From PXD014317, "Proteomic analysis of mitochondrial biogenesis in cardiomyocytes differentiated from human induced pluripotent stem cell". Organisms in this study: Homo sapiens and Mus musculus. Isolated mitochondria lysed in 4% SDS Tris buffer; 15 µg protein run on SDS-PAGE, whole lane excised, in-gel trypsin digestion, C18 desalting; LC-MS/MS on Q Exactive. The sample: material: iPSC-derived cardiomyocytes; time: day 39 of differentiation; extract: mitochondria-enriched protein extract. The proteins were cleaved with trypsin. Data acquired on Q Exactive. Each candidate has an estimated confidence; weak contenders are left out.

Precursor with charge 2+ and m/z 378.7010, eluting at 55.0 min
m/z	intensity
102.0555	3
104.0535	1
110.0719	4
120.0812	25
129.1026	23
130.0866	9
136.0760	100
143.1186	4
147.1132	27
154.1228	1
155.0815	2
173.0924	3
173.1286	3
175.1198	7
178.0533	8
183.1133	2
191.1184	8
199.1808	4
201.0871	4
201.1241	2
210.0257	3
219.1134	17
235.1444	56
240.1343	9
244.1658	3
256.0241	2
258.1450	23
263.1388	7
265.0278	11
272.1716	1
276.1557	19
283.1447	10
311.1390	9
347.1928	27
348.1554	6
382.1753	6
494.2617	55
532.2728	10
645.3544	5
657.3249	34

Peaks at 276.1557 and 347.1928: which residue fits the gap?
They sit 71.0371 apart, and that matches alanine (A) (residue mass 71.0371).

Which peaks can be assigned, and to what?
147.11,y1
276.16,y2
347.19,y3
645.35,y6
311.14,b3
129.10,y1-18
130.09,y1-17
258.15,y2-18
155.08,a2
102.06,E immonium

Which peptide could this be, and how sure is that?
[Gln->pyro-Glu]-QAQVAEK (0.90)